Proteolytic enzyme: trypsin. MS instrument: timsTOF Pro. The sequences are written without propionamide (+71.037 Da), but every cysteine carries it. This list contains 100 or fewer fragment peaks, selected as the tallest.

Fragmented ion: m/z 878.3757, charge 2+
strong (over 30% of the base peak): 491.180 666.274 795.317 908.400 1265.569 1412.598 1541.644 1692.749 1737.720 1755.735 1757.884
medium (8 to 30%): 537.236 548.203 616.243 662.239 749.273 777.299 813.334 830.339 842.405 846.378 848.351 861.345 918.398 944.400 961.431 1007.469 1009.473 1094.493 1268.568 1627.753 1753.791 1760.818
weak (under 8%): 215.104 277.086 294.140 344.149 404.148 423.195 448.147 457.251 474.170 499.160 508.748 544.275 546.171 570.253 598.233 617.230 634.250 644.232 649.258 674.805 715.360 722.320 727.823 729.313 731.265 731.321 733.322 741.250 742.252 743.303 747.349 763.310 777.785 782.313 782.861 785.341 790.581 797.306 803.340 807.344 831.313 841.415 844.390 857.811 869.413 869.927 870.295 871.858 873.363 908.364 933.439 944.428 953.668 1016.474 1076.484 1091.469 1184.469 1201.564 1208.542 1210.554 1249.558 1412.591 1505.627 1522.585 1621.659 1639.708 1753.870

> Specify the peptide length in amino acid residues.
The peptide has 15 residues.

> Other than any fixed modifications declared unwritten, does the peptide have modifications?
Yes, it is modified: oxidation on M4 and oxidation on M14.

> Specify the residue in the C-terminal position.
That is lysine (K).

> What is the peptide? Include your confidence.
DVEM(+15.99)GNSVIEENEM(+15.99)K, probability 99%

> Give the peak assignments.
423.195 (y3), 537.236 (y4), 666.274 (y5), 795.317 (y6), 908.400 (y7), 1007.469 (y8), 1094.493 (y9), 1208.542 (y10), 1265.569 (y11), 1412.598 (y12), 1541.644 (y13), 215.104 (b2), 344.149 (b3), 491.180 (b4), 548.203 (b5), 662.239 (b6), 749.273 (b7), 848.351 (b8), 961.431 (b9), 649.258 (y5-NH3), 731.321 (y6-CH4SO), 777.299 (y6-H2O), 1076.484 (y9-H2O), 1201.564 (y11-CH4SO), 644.232 (b6-H2O), 731.265 (b7-H2O), 830.339 (b8-H2O), 831.313 (b8-NH3), 944.400 (b9-NH3), 634.250 (a6), 933.439 (a9), 846.378 (precursor-CH4SO(2+)), 1755.735 (precursor), 277.086 (EM(+15.99) internal), 448.147 (EM(+15.99)GN internal)

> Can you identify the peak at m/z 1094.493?
m/z 1094.493 is labelled y9, which refers to the last 9 residues (SVIEENEMK), charge 1+.

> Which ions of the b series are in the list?
b2, b3, b4, b5, b6, b7, b8 and b9.